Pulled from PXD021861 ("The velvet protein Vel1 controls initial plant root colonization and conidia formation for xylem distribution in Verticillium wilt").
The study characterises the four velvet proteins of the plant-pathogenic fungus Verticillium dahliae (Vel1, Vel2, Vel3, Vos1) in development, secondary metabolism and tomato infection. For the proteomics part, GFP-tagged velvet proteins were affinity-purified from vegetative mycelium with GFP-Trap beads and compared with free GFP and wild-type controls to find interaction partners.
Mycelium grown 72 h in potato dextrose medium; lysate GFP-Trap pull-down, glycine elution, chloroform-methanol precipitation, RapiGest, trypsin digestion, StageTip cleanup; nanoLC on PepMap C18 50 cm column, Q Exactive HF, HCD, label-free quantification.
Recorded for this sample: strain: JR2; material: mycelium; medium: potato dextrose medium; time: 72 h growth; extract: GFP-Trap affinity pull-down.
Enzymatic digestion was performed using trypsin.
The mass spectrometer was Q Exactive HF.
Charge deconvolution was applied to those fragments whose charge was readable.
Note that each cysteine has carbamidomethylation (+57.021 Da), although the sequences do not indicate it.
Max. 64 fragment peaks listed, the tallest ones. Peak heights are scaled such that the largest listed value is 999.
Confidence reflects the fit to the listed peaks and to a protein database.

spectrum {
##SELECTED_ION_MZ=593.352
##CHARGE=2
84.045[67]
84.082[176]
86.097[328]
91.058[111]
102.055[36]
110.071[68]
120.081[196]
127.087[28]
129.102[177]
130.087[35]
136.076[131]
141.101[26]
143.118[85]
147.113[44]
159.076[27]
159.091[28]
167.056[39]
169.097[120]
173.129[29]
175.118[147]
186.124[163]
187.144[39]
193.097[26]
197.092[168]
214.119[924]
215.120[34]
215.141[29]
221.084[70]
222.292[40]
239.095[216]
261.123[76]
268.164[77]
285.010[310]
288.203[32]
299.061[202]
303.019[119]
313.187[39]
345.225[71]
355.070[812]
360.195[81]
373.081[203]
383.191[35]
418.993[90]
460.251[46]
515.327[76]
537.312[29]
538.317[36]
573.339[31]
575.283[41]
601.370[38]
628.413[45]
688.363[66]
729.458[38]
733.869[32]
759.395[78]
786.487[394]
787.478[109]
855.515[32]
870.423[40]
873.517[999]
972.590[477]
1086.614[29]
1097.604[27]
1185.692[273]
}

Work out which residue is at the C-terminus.
R = arginine.

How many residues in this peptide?
The peptide is 11 residues long.

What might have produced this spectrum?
{"VNVSGTINLLR": 0.99}

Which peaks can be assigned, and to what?
175.118 y1, 288.203 y2, 515.327 y4, 628.413 y5, 729.458 y6, 786.487 y7, 873.517 y8, 972.590 y9, 1086.614 y10, 214.119 b2, 313.187 b3, 855.515 y8-H2O, 197.092 b2-NH3, 383.191 b4-NH3, 186.124 a2, 1185.692 precursor, 159.076 int GT, 187.144 int TI-CO, 215.141 int TI, 86.097 immonium L/I, 215.120 b2 isotope

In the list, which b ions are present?
b2 and b3.